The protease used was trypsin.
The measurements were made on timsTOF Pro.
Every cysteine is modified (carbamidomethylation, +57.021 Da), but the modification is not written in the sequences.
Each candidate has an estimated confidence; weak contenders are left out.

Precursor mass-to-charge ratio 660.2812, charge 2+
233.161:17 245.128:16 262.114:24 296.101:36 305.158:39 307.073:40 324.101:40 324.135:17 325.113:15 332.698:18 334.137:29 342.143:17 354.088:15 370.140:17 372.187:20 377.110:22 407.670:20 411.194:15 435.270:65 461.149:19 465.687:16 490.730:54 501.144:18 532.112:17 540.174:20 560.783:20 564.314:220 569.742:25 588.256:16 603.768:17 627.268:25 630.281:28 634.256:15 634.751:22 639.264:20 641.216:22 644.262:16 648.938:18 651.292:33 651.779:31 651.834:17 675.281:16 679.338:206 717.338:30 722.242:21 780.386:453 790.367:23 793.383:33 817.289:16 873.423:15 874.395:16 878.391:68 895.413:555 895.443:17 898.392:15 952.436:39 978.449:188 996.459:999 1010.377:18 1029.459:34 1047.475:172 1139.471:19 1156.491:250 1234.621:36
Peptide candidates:
1) YCTDTDELFR, 99%
Chemical formula: C56H82N14O21S | Monoisotopic mass: 1318.5500 Da | Matched intensity: 73% | Order not fixed by the main ion series: L8-R10
Peak assignments:
233.161 17 unknown
245.128 16 unknown
262.114 24 unknown
296.101 36 unknown
305.158 39 y2-17
307.073 40 unknown
324.101 40 b2
324.135 17 unknown
325.113 15 unknown
332.698 18 unknown
334.137 29 unknown
342.143 17 unknown
354.088 15 unknown
370.140 17 unknown
372.187 20 unknown
377.110 22 CTD internal
407.670 20 unknown
411.194 15 unknown
435.270 65 y3
461.149 19 DTDE internal
465.687 16 unknown
490.730 54 unknown
501.144 18 unknown
532.112 17 unknown
540.174 20 b4
560.783 20 unknown
564.314 220 y4
569.742 25 y9-18^2+
588.256 16 unknown
603.768 17 unknown
627.268 25 unknown
630.281 28 unknown
634.256 15 unknown
634.751 22 unknown
639.264 20 unknown
641.216 22 b5
644.262 16 unknown
648.938 18 unknown
651.292 33 unknown
651.779 31 unknown
651.834 17 unknown
675.281 16 unknown
679.338 206 y5
717.338 30 unknown
722.242 21 unknown
780.386 453 y6
790.367 23 unknown
793.383 33 unknown
817.289 16 unknown
873.423 15 unknown
874.395 16 unknown
878.391 68 y7-17
895.413 555 y7
895.443 17 unknown
898.392 15 unknown
952.436 39 unknown
978.449 188 y8-18
996.459 999 y8
1010.377 18 unknown
1029.459 34 unknown
1047.475 172 unknown
1139.471 19 y9-17
1156.491 250 y9
1234.621 36 unknown